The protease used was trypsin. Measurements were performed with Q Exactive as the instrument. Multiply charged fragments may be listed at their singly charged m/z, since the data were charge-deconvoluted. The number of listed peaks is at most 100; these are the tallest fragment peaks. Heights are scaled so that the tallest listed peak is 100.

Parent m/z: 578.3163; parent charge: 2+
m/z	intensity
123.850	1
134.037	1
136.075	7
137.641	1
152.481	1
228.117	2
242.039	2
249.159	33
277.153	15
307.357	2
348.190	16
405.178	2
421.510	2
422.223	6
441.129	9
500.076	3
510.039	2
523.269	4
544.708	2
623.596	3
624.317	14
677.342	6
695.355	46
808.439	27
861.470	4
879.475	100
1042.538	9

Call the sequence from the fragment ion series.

The precursor has m/z 578.3163 and charge 2+, which gives a neutral mass of 1154.618 Da.

y series (read from the C-terminus; start 19.018, water plus a proton):
y? 422.223: +403.205 = an unread stretch
y? 523.269: +101.046 = T
y? 624.317: +101.048 = T
y? 695.355: +71.038 = A
y? 808.439: +113.084 = L/I
y? 879.475: +71.036 = A
y? 1042.538: +163.063 = Y
From the final y ion to the whole peptide (MH+): 113.09 = L/I

b series from the N-terminal end, starting value H+ (1.007):
b2 277.153: +276.146 = a gap consistent with L/I + Y
b3 348.190: +71.037 = A

That gives LYALATT[gap 403.205]; these steps do not settle the rest. Read L as L or I.

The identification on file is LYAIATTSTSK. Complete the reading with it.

- STSK: calculated 403.207, observed 403.205
Calculated mass 1154.618 Da; observed 1154.618 Da.

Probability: 0.99
Peak annotations: 136.08 imm(Y), 249.16 a2, 277.15 b2, 348.19 b3, 422.22 y4, 523.27 y5, 624.32 y6, 677.34 y7-H2O, 695.36 y7, 808.44 y8, 861.47 y9-H2O, 879.48 y9, 1042.54 y10